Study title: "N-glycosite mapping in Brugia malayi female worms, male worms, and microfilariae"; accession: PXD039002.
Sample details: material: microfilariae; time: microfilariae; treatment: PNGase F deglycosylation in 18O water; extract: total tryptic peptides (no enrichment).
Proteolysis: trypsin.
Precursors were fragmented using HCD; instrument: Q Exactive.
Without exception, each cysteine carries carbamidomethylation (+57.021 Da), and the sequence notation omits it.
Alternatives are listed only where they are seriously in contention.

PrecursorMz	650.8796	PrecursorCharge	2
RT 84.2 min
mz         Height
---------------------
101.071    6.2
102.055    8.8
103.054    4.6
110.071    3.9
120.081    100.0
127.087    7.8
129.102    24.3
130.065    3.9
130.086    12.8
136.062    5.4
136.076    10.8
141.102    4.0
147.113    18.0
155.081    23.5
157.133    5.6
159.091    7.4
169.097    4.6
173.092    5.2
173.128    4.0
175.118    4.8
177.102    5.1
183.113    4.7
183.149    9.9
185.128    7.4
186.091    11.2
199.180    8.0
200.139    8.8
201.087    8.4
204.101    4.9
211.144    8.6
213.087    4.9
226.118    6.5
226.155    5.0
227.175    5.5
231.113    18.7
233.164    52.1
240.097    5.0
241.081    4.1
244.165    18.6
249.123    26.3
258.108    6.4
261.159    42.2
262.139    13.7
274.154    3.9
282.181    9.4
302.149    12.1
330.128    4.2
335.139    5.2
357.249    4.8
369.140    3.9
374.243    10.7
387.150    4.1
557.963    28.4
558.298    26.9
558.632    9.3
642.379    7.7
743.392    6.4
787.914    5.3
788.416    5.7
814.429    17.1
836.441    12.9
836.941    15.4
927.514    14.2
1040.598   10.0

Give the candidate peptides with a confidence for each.
IFILAEEQLPK (confident)

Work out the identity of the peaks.
101.071 imm Q | 102.055 imm E | 120.081 imm F | 129.102 y1-H2O+ | 130.086 y1-NH3+ | 147.113 y1+ | 226.155 y2-H2O+ | 233.164 a2+ | 244.165 y2+ | 261.159 b2+ | 330.128 int(AEE) | 357.249 y3+ | 369.140 int(EEQ-H2O) | 374.243 b3+ | 387.150 int(EEQ) | 743.392 y6+ | 814.429 y7+ | 927.514 y8+ | 1040.598 y9+